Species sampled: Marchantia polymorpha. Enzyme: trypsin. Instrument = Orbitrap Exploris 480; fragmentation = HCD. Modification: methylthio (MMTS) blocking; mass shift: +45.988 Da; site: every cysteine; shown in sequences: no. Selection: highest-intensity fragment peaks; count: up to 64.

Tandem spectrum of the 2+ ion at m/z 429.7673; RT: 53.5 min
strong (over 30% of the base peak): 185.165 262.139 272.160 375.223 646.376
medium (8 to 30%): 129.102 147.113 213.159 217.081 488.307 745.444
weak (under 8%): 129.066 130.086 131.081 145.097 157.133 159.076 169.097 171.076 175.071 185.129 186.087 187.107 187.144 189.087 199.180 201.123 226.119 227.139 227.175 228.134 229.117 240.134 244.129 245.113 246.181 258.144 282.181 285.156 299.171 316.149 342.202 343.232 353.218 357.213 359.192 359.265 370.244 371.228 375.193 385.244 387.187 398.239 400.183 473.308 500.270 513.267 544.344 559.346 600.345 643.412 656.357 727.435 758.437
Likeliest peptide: IVSAILDK (0.99)
Monoisotopic mass: 857.5222 Da
Mass error: -2.5 ppm
Intensity explained: 82%
Bonds covered: 7 of 7
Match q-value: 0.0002
Protein's organism: Marchantia polymorpha
Observed mass: 857.520 Da
Residues the ladder does not order: none
Marked peaks:
* 129.10 = y1-H2O
* 130.09 = y1-NH3
* 131.08 = int SA-CO
* 147.11 = y1
* 157.13 = int AI-CO
* 159.08 = int SA
* 169.10 = int VS-H2O
* 185.13 = int AI
* 185.17 = a2
* 187.11 = int VS
* 199.18 = int IL-CO
* 201.12 = int LD-CO
* 213.16 = b2
* 227.18 = int IL
* 229.12 = int LD
* 240.13 = int VSA-H2O
* 244.13 = y2-H2O
* 245.11 = y2-NH3
* 258.14 = int VSA
* 262.14 = y2
* 272.16 = int SAI
* 282.18 = b3-H2O
* 342.20 = int ILD
* 343.23 = a4
* 353.22 = b4-H2O
* 357.21 = y3-H2O
* 371.23 = b4
* 375.22 = y3
* 385.24 = int SAIL
* 488.31 = y4
* 559.35 = y5
* 646.38 = y6
* 727.44 = y7-H2O
* 745.44 = y7